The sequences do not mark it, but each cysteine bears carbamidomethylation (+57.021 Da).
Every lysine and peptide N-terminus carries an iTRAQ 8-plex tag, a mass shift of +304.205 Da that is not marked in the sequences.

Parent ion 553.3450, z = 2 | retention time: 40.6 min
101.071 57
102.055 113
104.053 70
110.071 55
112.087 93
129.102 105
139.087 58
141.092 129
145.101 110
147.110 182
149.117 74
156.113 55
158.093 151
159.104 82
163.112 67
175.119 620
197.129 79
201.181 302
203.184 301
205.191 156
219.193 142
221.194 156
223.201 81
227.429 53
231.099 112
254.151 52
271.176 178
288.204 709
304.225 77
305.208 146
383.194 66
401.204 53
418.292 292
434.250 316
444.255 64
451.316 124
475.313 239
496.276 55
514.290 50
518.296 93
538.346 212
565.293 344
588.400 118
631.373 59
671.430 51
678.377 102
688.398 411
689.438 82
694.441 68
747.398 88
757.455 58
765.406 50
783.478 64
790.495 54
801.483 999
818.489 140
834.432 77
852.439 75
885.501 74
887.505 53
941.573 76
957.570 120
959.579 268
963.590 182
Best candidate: LGLTEIR
Match probability: 0.98
Mass error: -5.0 ppm
Intensity explained: 35%
Precursor neutral mass: 1104.675 Da
Order taken from the database: none
Marked peaks:
101.071 57 none
102.055 113 immonium E
104.053 70 none
110.071 55 none
112.087 93 immonium R-NH3
129.102 105 none
139.087 58 none
141.092 129 none
145.101 110 none
147.110 182 none
149.117 74 none
156.113 55 none
158.093 151 y1-NH3
159.104 82 none
163.112 67 none
175.119 620 y1
197.129 79 none
201.181 302 none
203.184 301 none
205.191 156 none
219.193 142 none
221.194 156 none
223.201 81 none
227.429 53 none
231.099 112 none
254.151 52 none
271.176 178 y2-NH3
288.204 709 y2
304.225 77 none
305.208 146 none
383.194 66 none
401.204 53 internal-GLTE
418.292 292 b1
434.250 316 none
444.255 64 none
451.316 124 none
475.313 239 b2
496.276 55 none
514.290 50 none
518.296 93 y4
538.346 212 none
565.293 344 none
588.400 118 b3
631.373 59 y5
671.430 51 b4-H2O
678.377 102 none
688.398 411 y6
689.438 82 b4
694.441 68 none
747.398 88 none
757.455 58 none
765.406 50 none
783.478 64 none
790.495 54 a5
801.483 999 none
818.489 140 b5
834.432 77 none
852.439 75 none
885.501 74 none
887.505 53 none
941.573 76 none
957.570 120 none
959.579 268 none
963.590 182 none

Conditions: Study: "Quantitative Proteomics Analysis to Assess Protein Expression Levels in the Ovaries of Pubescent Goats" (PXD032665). Organism(s): Capra hircus. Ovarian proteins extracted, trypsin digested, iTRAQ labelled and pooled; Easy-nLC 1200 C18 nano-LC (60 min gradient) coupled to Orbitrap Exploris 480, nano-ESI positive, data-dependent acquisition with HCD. Digestion enzyme: trypsin.